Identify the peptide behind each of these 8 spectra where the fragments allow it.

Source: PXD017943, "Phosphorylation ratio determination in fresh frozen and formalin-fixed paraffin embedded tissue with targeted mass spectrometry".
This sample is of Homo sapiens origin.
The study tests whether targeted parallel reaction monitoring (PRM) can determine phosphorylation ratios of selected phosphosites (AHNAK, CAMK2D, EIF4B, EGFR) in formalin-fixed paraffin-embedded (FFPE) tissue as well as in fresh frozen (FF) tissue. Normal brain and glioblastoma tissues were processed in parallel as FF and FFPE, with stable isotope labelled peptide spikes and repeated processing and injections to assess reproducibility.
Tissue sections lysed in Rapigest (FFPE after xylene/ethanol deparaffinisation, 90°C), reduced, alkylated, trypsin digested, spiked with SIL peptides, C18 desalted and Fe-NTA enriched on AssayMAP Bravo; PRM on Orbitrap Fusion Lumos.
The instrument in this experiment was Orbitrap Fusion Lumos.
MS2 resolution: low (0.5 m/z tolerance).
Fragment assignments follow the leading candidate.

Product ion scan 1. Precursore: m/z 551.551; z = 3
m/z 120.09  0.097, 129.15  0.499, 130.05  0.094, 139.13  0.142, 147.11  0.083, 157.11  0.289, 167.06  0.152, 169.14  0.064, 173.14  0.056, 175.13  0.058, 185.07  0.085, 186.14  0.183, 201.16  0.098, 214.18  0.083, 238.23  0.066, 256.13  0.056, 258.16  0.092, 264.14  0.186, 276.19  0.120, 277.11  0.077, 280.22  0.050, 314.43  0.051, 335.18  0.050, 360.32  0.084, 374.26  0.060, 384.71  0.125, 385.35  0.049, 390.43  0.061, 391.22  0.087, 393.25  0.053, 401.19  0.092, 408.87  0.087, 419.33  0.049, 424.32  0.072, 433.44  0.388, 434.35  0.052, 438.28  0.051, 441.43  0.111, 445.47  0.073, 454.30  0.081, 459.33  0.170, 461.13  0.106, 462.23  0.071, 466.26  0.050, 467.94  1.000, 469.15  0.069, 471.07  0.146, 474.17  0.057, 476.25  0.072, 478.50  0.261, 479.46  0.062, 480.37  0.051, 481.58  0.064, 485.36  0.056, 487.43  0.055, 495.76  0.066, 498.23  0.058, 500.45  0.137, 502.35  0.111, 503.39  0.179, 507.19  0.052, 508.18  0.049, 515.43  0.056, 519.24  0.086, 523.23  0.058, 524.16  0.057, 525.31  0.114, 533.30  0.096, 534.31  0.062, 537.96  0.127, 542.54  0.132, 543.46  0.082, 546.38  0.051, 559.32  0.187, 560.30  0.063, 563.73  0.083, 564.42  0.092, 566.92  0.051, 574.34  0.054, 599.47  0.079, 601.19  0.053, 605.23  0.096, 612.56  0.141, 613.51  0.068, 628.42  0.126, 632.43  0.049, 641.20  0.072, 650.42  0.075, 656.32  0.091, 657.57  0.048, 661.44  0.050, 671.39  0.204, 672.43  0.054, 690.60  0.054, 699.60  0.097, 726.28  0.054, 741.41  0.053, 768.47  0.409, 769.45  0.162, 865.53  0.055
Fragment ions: none
Assignment: unassigned

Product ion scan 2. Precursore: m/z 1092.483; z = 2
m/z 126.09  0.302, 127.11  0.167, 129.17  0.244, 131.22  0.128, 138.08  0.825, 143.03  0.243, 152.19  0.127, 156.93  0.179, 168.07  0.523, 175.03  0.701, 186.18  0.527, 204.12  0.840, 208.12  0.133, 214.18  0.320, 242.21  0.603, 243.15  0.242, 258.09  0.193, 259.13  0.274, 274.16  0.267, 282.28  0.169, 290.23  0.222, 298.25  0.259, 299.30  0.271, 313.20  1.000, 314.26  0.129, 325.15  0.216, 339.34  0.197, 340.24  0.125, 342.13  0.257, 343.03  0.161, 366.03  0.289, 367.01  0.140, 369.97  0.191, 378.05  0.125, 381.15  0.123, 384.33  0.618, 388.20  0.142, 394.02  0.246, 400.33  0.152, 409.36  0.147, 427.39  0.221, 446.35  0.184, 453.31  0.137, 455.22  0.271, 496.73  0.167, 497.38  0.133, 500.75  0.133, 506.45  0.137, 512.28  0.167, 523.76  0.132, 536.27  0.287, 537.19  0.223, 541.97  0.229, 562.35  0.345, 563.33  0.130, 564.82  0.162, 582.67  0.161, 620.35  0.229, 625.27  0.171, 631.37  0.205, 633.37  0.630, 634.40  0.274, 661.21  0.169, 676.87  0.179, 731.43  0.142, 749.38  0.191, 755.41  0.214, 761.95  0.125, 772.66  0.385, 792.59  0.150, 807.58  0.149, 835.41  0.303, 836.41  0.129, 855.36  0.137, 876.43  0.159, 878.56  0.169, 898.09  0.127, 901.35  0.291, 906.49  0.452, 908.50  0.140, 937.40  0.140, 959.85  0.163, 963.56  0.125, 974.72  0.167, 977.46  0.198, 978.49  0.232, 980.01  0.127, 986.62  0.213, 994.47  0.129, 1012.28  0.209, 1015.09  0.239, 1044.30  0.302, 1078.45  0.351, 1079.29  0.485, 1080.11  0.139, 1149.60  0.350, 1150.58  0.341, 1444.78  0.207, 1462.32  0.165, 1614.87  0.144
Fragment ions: y_1 at 175.03; a_2 at 214.18; b_2 at 242.21; y_2 at 290.23; b_3 at 313.20; b_4 at 384.33; a_5 at 427.39; b_5 at 455.22; y_5 at 562.35; y_5 13C at 563.33; y_6 at 633.37; y_6 13C at 634.40; y_15^2+ or y_7-NH3 at 731.43; y_8 at 835.41; y_8 13C at 836.41; y_9 at 906.49; y_10 at 977.46; y_11 at 1078.45; y_12 at 1149.60
Assignment: IQAAAST(ph)PTNATAASDANTGDR (prob. 75%) / IQAAAS(ph)TPTNATAASDANTGDR (prob. 15%)
These differ only in where the modification sits.

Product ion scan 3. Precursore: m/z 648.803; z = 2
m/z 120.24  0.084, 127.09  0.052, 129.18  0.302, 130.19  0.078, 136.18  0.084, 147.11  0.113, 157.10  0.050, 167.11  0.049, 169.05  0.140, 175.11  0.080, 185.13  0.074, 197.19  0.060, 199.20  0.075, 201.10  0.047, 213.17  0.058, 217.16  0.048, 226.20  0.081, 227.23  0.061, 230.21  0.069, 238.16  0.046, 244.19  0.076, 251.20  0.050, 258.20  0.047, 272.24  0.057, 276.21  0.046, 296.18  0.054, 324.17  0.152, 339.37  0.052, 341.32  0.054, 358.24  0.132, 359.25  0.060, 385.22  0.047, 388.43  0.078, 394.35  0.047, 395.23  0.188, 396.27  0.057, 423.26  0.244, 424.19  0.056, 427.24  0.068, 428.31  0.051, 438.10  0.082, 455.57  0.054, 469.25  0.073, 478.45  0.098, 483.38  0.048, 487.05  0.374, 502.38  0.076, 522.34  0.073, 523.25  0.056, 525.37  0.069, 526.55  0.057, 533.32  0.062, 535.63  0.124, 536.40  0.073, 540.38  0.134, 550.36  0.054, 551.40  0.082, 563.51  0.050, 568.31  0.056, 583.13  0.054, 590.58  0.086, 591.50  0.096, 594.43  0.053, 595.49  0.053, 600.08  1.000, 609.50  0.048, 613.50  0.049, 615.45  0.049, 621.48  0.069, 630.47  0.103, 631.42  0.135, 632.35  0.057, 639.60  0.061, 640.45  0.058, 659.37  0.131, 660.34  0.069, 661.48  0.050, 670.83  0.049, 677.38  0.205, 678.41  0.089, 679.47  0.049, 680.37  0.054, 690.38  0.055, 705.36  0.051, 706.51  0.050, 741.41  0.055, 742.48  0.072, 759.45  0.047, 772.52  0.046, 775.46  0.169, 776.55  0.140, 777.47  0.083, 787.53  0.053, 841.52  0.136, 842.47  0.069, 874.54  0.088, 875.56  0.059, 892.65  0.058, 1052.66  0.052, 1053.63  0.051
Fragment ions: imm(F) at 120.24; y_1-H2O at 129.18; y_1 at 147.11; y_2-H2O at 276.21; b_2 at 296.18; y_3 at 423.26; prec-H3PO4^2+ at 600.08; y_5-NH3 at 659.37; y_5-NH3 13C at 660.34; y_6 at 775.46; b_7 at 874.54; b_7 13C at 875.56; b_9-H3PO4 at 1052.66
Assignment: QS(ph)EPVRPEFK (prob. 95%)
Stretches of unproven order: Q1-S2, E3-P4, V5-P7, E8-F9

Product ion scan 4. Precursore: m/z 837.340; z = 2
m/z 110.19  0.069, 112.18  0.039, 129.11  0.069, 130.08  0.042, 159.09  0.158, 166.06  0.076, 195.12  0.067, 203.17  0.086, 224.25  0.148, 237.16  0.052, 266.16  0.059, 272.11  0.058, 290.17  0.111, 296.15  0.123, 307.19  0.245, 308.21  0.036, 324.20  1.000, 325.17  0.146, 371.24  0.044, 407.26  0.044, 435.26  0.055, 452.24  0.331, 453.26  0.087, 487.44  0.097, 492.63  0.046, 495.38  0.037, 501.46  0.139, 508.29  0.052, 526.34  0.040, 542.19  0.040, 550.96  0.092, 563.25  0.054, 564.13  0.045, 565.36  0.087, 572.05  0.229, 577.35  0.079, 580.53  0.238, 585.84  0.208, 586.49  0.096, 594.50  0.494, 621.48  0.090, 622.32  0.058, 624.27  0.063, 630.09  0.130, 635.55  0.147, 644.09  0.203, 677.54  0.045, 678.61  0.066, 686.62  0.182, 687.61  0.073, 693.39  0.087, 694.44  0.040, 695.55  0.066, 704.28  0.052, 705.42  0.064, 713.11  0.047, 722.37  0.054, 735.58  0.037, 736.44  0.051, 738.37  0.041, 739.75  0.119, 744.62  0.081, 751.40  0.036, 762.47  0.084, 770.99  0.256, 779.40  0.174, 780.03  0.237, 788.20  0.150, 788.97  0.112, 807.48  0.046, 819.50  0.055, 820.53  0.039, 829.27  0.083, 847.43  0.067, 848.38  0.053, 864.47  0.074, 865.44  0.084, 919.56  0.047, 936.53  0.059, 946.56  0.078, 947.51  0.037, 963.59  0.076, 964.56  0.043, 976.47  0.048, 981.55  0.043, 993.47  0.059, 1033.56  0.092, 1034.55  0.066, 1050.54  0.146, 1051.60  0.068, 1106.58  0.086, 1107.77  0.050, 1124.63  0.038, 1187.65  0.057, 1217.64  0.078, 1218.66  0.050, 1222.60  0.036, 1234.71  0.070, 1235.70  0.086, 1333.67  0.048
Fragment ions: imm(H) at 110.19; y_2-H3PO4 at 203.17; y_3-H3PO4 at 290.17; a_2 at 296.15; b_2 at 324.20; b_3-NH3 at 435.26; b_3 at 452.24; b_3 13C at 453.26; y_4 at 487.44; y_5-H3PO4 at 526.34; b_4 at 565.36; b_9^2+ at 594.50; y_5 at 624.27; b_10^2+ at 644.09; b_5 at 693.39; b_5 13C at 694.44; y_6 at 738.37; y_12^2+ at 744.62; b_12^2+ at 770.99; a_6 at 779.40; b_6 at 807.48; b_7-NH3 at 919.56; b_7 at 936.53; b_8-NH3 at 1033.56; b_8-NH3 13C at 1034.55; b_8 at 1050.54; b_8 13C at 1051.60; y_10-H3PO4 at 1124.63; b_9 at 1187.65; y_10 at 1222.60
Assignment: WHQLQNENHVSS(ph)D (prob. 65%) / WHQLQNENHVS(ph)SD (prob. 35%)
These differ only in where the modification sits.

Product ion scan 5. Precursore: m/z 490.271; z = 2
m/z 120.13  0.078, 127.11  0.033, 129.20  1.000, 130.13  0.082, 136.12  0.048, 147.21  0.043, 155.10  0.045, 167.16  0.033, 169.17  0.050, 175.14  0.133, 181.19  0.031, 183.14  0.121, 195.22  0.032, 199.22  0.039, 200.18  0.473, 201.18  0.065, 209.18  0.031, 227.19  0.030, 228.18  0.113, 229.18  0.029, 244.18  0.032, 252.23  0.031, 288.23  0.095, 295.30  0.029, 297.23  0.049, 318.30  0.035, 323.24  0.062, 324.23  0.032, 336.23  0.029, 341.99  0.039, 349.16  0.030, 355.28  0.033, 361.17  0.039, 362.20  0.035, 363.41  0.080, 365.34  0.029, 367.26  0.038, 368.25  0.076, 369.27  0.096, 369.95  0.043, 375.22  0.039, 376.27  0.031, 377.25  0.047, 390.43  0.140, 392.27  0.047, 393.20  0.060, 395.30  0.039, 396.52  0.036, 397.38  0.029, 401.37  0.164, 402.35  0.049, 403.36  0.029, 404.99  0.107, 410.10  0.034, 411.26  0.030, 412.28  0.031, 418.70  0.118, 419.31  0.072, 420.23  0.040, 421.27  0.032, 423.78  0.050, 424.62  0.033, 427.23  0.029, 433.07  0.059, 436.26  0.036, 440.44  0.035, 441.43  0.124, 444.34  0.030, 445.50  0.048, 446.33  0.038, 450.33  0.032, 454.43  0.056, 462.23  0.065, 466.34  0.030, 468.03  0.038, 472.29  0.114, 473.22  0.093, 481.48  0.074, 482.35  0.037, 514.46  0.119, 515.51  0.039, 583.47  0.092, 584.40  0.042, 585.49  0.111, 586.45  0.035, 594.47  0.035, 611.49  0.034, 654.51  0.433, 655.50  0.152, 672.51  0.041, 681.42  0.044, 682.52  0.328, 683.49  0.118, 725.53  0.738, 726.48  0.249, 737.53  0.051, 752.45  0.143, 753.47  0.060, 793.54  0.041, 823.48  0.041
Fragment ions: y_1 at 175.14; b_2-NH3 at 183.14; b_2 at 200.18; y_2 at 288.23; b_4-H3PO4 at 368.25; y_3 at 401.37; y_3 13C at 402.35; prec-H3PO4^2+ at 441.43; y_4 at 514.46; y_4 13C at 515.51; y_5-H3PO4 at 583.47; y_5-H3PO4 13C at 584.40; b_6-H3PO4 at 594.47; y_5 at 681.42; y_6-H3PO4 at 682.52; y_6-H3PO4 13C at 683.49
Assignment: AQVS(ph)LLIR (prob. 90%) / VGALAS(ph)LIR (prob. 5%)
More than one peptide fits the precursor and some of the fragments.
Stretches of unproven order: A1-Q2

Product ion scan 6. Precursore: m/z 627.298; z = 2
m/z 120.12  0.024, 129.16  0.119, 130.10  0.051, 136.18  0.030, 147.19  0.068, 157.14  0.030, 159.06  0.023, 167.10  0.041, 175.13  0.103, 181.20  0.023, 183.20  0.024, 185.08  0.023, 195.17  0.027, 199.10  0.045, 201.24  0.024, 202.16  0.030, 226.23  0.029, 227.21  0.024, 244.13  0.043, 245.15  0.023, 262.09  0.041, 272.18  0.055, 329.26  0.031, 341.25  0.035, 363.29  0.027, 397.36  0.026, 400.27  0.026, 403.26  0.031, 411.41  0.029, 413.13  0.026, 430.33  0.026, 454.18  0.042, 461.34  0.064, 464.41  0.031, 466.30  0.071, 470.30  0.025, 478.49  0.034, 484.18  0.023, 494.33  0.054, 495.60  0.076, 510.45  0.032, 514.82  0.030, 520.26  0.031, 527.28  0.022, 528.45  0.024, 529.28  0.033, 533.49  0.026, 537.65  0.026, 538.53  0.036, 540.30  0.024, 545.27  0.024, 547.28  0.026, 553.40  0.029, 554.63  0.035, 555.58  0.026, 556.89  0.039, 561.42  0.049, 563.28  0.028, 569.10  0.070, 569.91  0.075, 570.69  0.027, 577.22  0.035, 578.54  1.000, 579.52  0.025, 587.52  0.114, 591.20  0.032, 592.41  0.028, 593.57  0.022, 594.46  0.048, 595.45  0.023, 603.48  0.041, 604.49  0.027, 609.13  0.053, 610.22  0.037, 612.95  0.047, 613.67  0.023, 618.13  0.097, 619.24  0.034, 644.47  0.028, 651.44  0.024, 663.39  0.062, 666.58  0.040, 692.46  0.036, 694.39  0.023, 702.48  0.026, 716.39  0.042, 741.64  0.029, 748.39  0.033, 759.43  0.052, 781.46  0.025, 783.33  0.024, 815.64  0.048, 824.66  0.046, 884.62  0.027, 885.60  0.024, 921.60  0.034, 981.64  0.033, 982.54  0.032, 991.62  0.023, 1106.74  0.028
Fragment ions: y_1-H2O at 129.16; b_2-H2O at 157.14; b_2 at 175.13; y_2-H2O at 226.23; b_3 at 272.18; y_3 at 400.27; b_5 at 430.33; y_4-H2O at 563.28; prec-H3PO4^2+ at 578.54; prec-H2O^2+ at 618.13; y_8-H3PO4 at 884.62; y_9-H3PO4 at 981.64
Assignment: SSPASKDT(ph)RPK (prob. 90%) / SSPAS(ph)KDTRPK (prob. 10%)
These differ only in where the modification sits.
Stretches of unproven order: A4-S5, K6-T8, R9-K11

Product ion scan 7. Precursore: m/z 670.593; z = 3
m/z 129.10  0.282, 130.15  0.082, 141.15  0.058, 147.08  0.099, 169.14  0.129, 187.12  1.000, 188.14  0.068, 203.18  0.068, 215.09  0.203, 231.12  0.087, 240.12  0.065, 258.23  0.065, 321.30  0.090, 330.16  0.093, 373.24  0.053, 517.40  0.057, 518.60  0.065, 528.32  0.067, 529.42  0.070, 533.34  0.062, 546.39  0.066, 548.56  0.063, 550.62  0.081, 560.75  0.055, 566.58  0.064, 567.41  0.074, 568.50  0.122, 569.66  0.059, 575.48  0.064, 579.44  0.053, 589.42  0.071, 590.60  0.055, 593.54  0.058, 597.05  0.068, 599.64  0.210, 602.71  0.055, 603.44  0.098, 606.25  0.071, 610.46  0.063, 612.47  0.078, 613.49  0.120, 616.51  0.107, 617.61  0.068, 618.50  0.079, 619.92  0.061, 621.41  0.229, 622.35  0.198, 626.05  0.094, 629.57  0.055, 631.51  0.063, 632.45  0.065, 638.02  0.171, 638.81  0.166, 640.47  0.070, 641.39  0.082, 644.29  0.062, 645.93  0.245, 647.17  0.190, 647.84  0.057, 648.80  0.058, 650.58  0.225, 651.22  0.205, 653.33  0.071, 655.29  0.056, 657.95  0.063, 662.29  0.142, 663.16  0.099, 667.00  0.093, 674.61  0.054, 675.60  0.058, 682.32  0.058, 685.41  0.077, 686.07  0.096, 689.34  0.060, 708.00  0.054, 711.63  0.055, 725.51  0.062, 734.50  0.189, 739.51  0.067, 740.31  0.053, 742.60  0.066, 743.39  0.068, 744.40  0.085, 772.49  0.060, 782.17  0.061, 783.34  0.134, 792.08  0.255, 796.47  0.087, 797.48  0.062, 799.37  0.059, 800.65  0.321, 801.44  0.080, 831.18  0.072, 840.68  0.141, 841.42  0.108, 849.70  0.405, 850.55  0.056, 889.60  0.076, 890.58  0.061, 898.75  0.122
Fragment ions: y_1-H2O at 129.10; y_1 at 147.08; a_2 at 187.12; b_2 at 215.09; y_3 at 321.30; b_3 at 330.16; y_9^2+ or y_10-H3PO4^2+ at 550.62; prec-H3PO4^3+ at 638.02; y_12-H3PO4^2+ at 662.29; y_14-H3PO4^2+ at 734.50; y_14^2+ at 783.34; y_15-H3PO4^2+ at 792.08; y_7 at 796.47; y_15^2+ at 840.68; y_16-H3PO4^2+ at 849.70; y_16^2+ or y_17-H3PO4^2+ at 898.75
Assignment: DVDDGSGS(ph)PHS(ph)PHQLSSK (prob. 80%) / DVDDGS(ph)GSPHS(ph)PHQLSSK (prob. 10%)
These differ only in where the modification sits.

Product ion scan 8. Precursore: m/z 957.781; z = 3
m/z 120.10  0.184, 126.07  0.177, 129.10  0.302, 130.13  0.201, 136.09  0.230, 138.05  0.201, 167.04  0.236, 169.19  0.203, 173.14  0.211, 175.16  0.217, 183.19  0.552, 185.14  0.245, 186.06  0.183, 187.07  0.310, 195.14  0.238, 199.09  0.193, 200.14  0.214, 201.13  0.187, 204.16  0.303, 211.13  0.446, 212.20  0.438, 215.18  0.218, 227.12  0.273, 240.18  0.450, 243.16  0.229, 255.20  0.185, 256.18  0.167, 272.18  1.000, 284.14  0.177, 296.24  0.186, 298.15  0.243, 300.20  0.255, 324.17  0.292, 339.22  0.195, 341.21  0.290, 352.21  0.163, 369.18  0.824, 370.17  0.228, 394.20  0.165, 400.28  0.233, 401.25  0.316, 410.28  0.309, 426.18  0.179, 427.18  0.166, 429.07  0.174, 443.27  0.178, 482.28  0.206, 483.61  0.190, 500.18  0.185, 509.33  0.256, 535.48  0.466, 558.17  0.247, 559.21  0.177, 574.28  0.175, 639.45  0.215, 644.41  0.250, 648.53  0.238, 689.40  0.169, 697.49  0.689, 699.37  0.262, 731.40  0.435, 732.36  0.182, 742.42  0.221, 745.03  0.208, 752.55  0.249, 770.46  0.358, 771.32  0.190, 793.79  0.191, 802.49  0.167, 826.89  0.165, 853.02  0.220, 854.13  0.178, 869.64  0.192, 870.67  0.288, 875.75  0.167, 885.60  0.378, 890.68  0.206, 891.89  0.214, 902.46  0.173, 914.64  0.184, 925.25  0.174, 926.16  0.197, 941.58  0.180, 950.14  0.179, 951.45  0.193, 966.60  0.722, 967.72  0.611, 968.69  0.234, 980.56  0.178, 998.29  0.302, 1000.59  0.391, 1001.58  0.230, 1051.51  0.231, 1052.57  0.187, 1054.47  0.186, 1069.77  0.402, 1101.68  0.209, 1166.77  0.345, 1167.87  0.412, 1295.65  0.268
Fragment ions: y_1 at 175.16; y_2-NH3 at 255.20; y_2 at 272.18; b_2 at 300.20; a_3 at 369.18; y_3 at 401.25; y_11-H3PO4^2+ or b_10^2+ at 535.48; y_6 at 644.41; y_13^2+ at 697.49; y_7 at 731.40; y_7 13C at 732.36; y_8 at 802.49; b_16^2+ or y_17-H3PO4^2+ at 853.02; b_8 at 870.67; prec-H3PO4^3+ at 925.25; b_9-H2O at 980.56; y_10 at 1000.59; b_10-H2O at 1051.51; b_10-H2O 13C at 1052.57; b_10 or y_11-H3PO4 at 1069.77; b_11 at 1166.77; y_13-H3PO4 at 1295.65
Assignment: WIPLSSDAQAPLAQPES(ph)PTASAGDEPR (prob. 95%)
Stretches of unproven order: W1-I2, P3-A8, Q9-P11, L12-Q14, P15-S17, P18-T19, A22-D24